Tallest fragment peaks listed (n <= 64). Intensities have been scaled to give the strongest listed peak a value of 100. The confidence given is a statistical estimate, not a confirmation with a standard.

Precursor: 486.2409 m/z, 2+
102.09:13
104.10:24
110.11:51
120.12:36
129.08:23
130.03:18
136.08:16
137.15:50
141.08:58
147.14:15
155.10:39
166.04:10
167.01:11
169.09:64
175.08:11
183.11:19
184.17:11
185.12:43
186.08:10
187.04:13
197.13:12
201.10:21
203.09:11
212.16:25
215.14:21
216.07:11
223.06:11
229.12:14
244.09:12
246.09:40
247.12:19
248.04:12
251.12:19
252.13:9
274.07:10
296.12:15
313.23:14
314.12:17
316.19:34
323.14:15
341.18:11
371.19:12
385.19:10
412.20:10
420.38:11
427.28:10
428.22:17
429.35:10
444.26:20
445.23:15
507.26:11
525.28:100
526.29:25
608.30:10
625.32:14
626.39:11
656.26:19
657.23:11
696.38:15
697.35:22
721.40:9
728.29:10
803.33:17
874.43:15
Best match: PAFMPSEGK(+8.01) (prob. 99%)
Modified residues: a heavy SILAC label on K9 | Chemical formula: C37[13C]6H66N8[15N]2O13S | Calculated monoisotopic mass: 970.4674 Da | Precursor mass error: -0.1 ppm | Share of listed intensity explained: 41% | Bond coverage: 8 of 8 | Order not shown by the fragments: none
Marked peaks: 104.10 immonium M | 120.12 immonium F | 137.15 y1-H2O | 141.08 a2 | 155.10 y1 | 169.09 b2 | 212.16 y2 | 316.19 b3 | 323.14 y3-H2O | 341.18 y3 | 428.22 y4 | 507.26 y5-H2O | 525.28 y5 | 656.26 y6 | 803.33 y7 | 874.43 y8

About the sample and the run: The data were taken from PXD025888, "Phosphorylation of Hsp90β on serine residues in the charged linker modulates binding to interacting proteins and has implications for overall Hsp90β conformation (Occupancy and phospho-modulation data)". Origin (species): Homo sapiens. For these measurements the instrument was Orbitrap Fusion. Low-resolution MS/MS; allow 0.5 m/z on fragment masses.